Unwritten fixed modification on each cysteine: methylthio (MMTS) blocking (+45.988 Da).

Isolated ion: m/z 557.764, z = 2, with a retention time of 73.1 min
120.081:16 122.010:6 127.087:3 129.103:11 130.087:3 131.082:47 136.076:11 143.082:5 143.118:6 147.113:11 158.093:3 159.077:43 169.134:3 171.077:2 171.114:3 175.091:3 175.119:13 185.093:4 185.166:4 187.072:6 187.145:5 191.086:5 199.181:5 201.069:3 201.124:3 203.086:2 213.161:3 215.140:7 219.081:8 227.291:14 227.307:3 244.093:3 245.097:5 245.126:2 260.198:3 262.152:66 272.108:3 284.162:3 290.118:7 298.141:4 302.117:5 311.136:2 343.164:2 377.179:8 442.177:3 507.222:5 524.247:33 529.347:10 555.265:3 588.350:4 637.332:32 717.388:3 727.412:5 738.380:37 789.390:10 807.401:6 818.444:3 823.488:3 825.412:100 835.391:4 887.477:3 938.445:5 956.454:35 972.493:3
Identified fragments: immonium F (120.081), a2 (131.082), y1-NH3 (158.093), b2 (159.077), int AM-CO (175.091), y1 (175.119), int TL-CO (187.145), int MS-CO (191.086), int MS-H2O (201.069), int AM (203.086), int TL (215.140), int MS (219.081), y2-NH3 (245.126), y2 (262.152), b3-H2O (272.108), b3 (290.118), y3 (377.179), y4-NH3 (507.222), y4 (524.247), y5 (637.332), y6 (738.380), y7-H2O (807.401), y7 (825.412), y8-H2O (938.445), y8 (956.454)
Top hit: SAMSTLFDSR
How sure: firm
Mods: none; Elemental formula: C46H75N13O17S; Calculated monoisotopic mass: 1113.5125 Da; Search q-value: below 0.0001; Precursor neutral mass: 1113.513 Da; Residues whose order the peaks leave open: S1-A2

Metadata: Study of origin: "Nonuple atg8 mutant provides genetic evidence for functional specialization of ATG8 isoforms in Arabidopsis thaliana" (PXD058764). Organism(s): Arabidopsis thaliana. The sample: strain: Col-0; material: seedlings, 7-day-old; extract: streptavidin pull-down of biotinylated proteins, on-bead trypsin digest. Protease for the digest: trypsin. The fragmentation method was HCD, and the measurements were made on Orbitrap Exploris 480.